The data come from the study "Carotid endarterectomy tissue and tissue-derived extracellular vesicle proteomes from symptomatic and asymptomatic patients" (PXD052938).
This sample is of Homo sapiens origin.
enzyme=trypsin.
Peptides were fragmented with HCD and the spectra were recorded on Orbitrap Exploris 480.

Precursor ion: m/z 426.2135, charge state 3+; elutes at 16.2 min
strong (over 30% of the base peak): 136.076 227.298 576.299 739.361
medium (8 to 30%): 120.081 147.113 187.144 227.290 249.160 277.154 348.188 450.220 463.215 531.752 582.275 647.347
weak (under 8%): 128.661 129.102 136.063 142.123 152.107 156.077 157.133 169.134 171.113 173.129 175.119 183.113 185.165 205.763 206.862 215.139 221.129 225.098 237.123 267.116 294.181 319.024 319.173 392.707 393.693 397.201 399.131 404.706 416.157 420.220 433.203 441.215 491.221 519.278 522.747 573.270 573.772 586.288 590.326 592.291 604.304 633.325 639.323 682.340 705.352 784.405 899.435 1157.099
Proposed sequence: LTYN(+0.98)HGGITGSR, probability 99%
Modifications: deamidation on N4; Mass error: -1.6 ppm; Bond coverage: 9 of 11; Protein: IgGFc-binding protein (FCGBP, Q9Y6R7); Protein's organism: Homo sapiens; Order not shown by the fragments: G7-I8, G10-S11
Fragment ions: {"Y immonium": 136.08, "y1": 175.12, "a2": 187.14, "b2": 215.14, "y3": 319.17, "y8++": 392.71, "int. YN(+0.98)H": 416.16, "y4": 420.22, "y9-H2O++": 441.22, "y9++": 450.22, "y10-H2O++": 522.75, "y10++": 531.75, "y11-H2O++": 573.27, "y11++": 582.28, "y6": 590.33, "y7": 647.35, "y8": 784.41, "y9": 899.44}